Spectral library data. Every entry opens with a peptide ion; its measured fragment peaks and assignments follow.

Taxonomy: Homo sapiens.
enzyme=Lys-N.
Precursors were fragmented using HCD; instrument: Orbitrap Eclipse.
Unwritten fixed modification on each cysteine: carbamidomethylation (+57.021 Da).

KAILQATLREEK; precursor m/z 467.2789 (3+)
	120.081 : 208
	129.102 : 999 [y1-H2O]
	130.086 : 112 [y1-NH3]
	136.076 : 119
	147.112 : 156 [y1]
	157.133 : 188
	175.118 : 134
	197.165 : 100
	201.064 : 103
	210.980 : 107
	229.034 : 383
	265.657 : 98
	426.306 : 133 [b4]
	455.584 : 110
	461.265 : 139
	461.602 : 438 [p-NH3^3]
	478.764 : 169 [y8-H2O^2]
	544.308 : 300 [y9^2]
	546.820 : 124
	555.327 : 155
	600.842 : 238 [y10^2]
	627.855 : 175 [y11-NH3^2]
	636.365 : 207 [y11^2]
	636.871 : 289 [y11^2 isotope]
	674.376 : 194 [y5]
	735.385 : 131
	775.429 : 232 [y6]
	776.452 : 108
	846.472 : 295 [y7]
	974.514 : 280 [y8]
ID confidence: secure

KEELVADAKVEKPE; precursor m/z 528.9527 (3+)
	129.102 : 999
	136.076 : 24
	159.077 : 42 [internal-AD-CO]
	185.165 : 22
	187.071 : 22 [internal-AD]
	195.112 : 25
	200.139 : 54 [internal-AK]
	213.122 : 30
	215.138 : 39 [internal-EL-CO]
	229.038 : 41
	240.133 : 130 [b2-H2O]
	243.134 : 52 [internal-EL]
	245.112 : 432 [y2]
	258.145 : 61 [b2]
	259.091 : 80 [internal-EE]
	354.167 : 32 [internal-EEL-H2O]
	356.699 : 37 [y6-NH3^2]
	357.213 : 40 [internal-KVE]
	365.209 : 91 [y6^2]
	370.162 : 28 [b3-NH3]
	372.175 : 57 [internal-EEL]
	373.207 : 96 [y3]
	387.188 : 29 [b3]
	400.727 : 190 [y7^2]
	458.241 : 31 [y8^2]
	483.243 : 29 [b4-NH3]
	485.289 : 29
	493.763 : 54 [y9^2]
	500.271 : 60 [b4]
	502.249 : 103 [y4]
	523.278 : 105 [p-NH3^3]
	542.293 : 27
	543.292 : 63 [y10^2]
	556.346 : 36
	571.340 : 28 [a5]
	582.308 : 31 [b5-NH3]
	599.340 : 80 [b5]
	599.834 : 27 [y11^2]
	600.330 : 35 [y11^2 isotope]
	601.318 : 272 [y5]
	614.313 : 48
	653.357 : 26 [b6-NH3]
	655.354 : 38 [y12-H2O^2]
	664.362 : 50 [y12^2]
	670.373 : 42 [b6]
	671.375 : 46
	701.375 : 23
	713.377 : 25
	719.875 : 24 [y13-H2O^2]
	728.877 : 66 [y13^2]
	729.399 : 92
	742.405 : 62
	768.386 : 50 [b7-NH3]
	785.400 : 150 [b7]
	800.447 : 39 [y7]
	814.460 : 55
	856.442 : 41 [b8]
	915.473 : 49 [y8]
	927.542 : 23
	955.508 : 24
	986.513 : 92 [y9]
	1084.561 : 22
	1085.584 : 44 [y10]
	1212.645 : 34 [b11]
ID confidence: secure